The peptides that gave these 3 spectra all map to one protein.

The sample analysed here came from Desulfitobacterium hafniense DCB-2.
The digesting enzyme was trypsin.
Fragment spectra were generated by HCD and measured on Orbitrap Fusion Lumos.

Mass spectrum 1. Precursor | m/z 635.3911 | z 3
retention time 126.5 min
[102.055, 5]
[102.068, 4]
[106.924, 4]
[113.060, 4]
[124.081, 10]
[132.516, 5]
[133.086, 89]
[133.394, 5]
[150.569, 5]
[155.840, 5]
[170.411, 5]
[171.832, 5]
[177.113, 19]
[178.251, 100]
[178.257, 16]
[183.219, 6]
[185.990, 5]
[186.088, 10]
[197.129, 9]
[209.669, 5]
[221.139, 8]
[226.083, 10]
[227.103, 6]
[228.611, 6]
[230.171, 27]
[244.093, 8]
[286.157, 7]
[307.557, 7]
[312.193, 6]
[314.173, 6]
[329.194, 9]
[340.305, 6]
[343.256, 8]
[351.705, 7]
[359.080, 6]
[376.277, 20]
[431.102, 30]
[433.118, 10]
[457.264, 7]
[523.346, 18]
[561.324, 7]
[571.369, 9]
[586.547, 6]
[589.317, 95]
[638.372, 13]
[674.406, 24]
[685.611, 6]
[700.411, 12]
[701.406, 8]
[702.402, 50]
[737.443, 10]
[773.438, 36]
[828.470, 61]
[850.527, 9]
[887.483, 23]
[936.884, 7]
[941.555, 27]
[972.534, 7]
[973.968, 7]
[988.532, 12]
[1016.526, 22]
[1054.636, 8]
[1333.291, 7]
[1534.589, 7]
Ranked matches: {"(tmt)-ILDQ(deam)AGIILVDFK(tmt)": "99%"}
Interpreted peaks:
| m/z | ion |
|---|---|
| 376.277 | y1 |
| 523.346 | y2 |
| 638.372 | y3 |
| 737.443 | y4 |
| 850.527 | y5 |
| 343.256 | b1 |
| 571.369 | b3 |
| 700.411 | b4 |
| 828.470 | b6 |
| 941.555 | b7 |
| 1054.636 | b8 |
| 230.171 | tag ion |

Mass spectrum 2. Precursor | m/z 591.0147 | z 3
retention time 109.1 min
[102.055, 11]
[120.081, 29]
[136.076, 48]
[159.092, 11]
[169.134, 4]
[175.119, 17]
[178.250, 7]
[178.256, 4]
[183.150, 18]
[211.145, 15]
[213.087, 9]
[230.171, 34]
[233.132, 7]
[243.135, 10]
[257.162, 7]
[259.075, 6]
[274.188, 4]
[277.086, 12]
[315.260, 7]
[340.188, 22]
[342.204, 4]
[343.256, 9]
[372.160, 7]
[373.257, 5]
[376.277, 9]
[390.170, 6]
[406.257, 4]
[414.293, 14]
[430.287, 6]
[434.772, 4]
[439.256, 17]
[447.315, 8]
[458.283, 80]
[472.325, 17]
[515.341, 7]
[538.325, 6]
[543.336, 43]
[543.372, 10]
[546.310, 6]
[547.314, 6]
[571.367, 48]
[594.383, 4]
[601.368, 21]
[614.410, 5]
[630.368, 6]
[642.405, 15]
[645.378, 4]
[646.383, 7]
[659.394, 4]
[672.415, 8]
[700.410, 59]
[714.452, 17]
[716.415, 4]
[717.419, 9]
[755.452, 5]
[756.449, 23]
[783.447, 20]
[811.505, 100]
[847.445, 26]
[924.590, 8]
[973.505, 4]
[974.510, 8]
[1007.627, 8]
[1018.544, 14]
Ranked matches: {"(tmt)-K(succ)LEM(ox)IPLEVVVR": "90%"}
Interpreted peaks:
| m/z | ion |
|---|---|
| 175.119 | y1 |
| 274.188 | y2 |
| 373.257 | y3 |
| 472.325 | y4 |
| 601.368 | y5 |
| 714.452 | y6 |
| 811.505 | y7 |
| 406.257 | y7^2 |
| 924.590 | y8 |
| 458.283 | b1 |
| 571.367 | b2 |
| 700.410 | b3 |
| 847.445 | b4 |
| 257.162 | y2-17 |
| 1007.627 | y9-64 |
| 783.447 | b4-64 |
| 430.287 | a1 |
| 543.372 | a2 |
| 672.415 | a3 |
| 183.150 | int. IP-28 |
| 211.145 | int. IP |
| 243.135 | int. LE |
| 259.075 | int. EM(ox)-18 |
| 277.086 | int. EM(ox) |
| 340.188 | int. PLE |
| 342.204 | int. LEV |
| 372.160 | int. LEM(ox)-18 |
| 390.170 | int. LEM(ox) |
| 439.256 | int. PLEV |
| 538.325 | int. PLEVV |
| 102.055 | Imm-E |
| 230.171 | tag ion |

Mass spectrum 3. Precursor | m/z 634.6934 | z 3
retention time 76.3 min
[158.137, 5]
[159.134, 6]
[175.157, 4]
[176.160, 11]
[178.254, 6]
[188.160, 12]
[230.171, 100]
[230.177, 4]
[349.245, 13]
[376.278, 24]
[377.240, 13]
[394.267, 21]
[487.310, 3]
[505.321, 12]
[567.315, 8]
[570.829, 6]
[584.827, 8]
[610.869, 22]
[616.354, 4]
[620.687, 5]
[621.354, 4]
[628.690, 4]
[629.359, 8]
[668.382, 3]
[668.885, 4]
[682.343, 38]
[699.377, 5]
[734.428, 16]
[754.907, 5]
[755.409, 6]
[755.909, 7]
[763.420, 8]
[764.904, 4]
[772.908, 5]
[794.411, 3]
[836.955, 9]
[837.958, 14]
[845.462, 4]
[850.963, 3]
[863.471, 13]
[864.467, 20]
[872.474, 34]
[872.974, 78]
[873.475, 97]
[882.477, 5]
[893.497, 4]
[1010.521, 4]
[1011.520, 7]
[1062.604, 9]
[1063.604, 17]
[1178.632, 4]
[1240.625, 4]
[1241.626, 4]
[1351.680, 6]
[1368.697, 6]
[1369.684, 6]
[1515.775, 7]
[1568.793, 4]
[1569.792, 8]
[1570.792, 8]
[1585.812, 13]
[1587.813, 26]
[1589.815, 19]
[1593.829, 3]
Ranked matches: {"(tmt)-FW(kyn)DK(tmt)ETQEK(tmt)": "90%"}
Interpreted peaks:
| m/z | ion |
|---|---|
| 376.278 | y1 |
| 505.321 | y2 |
| 734.428 | y4 |
| 863.471 | y5 |
| 610.869 | y6^2 |
| 668.382 | y7^2 |
| 763.420 | y8^2 |
| 377.240 | b1 |
| 567.315 | b2 |
| 682.343 | b3 |
| 584.827 | b5^2 |
| 699.377 | b7^2 |
| 487.310 | y2-18 |
| 616.354 | y3-17 |
| 845.462 | y5-18 |
| 349.245 | a1 |
| 628.690 | p-18^3 |
| 230.171 | tag ion |
| 668.885 | y7^2 M+1 |

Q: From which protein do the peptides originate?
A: Phosphoribosylaminoimidazole-succinocarboxamide synthase (purC, B8FP01).

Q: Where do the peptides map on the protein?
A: KLEMIPLEVVVR (83-94), ILDQAGIILVDFK (165-177), FWDKETQEK (200-208).

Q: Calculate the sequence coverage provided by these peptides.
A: The sequence coverage is 34 of 238 residues, equal to 14%.